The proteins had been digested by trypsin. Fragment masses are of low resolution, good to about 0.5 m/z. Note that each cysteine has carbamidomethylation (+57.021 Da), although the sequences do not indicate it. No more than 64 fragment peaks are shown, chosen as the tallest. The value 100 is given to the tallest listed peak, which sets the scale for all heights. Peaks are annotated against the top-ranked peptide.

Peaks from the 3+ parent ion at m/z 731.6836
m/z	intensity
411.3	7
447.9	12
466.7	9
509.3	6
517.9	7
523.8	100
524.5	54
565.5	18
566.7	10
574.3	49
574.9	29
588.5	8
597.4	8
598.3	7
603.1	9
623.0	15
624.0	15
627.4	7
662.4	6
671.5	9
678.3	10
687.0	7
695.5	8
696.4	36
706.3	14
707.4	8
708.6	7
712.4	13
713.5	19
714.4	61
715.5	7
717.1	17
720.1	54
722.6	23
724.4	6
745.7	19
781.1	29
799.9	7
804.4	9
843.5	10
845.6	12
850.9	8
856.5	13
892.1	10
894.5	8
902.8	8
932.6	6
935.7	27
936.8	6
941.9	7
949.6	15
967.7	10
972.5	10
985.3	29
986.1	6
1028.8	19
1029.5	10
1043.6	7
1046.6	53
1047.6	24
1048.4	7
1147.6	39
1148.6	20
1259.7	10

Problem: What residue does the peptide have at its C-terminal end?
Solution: Arginine, i.e. R.

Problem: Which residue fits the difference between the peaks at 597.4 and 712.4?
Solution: The gap amounts to 115.0; the matching residue is aspartate (D) at residue mass 115.0.

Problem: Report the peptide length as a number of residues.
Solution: Its length is 21 residues.

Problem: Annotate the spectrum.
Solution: 597.4 is y5+, 712.4 is y6+ +D, 843.5 is y7+ +M, 972.5 is y8+ +E, 1043.6 is y9+ +A, 1259.7 is y11+ +SE, 687.0 is y12++ +L, 856.5 is y16++, 892.1 is y17++ +A, 935.7 is y18++ +S, 985.3 is y19++ +V, 1028.8 is y20++ +S, 724.4 is b8+, 902.8 is b18++, 509.3 is y4-NH3+, 706.3 is b8-H2O+, 804.4 is b9-NH3+, 696.4 is a8+

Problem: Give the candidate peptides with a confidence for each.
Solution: HSVSAGANPLSEAEMDAHTIR
Estimated probability: 99%
Alternative assignments: none in contention